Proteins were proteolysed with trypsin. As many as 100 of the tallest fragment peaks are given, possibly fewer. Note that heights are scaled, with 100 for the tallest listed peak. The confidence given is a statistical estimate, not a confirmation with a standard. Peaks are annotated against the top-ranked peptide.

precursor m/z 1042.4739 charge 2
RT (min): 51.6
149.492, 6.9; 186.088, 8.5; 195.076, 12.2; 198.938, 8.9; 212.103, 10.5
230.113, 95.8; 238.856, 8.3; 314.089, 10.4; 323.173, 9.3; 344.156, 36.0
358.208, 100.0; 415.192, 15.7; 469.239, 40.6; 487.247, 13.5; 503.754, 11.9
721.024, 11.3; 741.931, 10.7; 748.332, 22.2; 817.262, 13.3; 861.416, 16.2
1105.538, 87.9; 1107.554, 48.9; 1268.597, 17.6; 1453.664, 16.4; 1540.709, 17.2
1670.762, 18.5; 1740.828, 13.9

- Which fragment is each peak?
  internal NA (186.088), b2-H2O (212.103), b2 (230.113), b3 (344.156), y3 (358.208), b4 (415.192), y4-H2O (469.239), y4 (487.247), internal PFC[+57.0215]TIE (748.332), y7 (861.416), y9 (1105.538), y10 (1268.597), y13 (1540.709)

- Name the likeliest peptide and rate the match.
  TQNAESANYPFC[+57.0215]TIEPNK
Match confidence: confident

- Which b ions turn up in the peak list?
  b2, b3 and b4.

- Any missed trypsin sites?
  Missed sites: 0.

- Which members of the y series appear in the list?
  y3, y4, y7, y9, y10 and y13.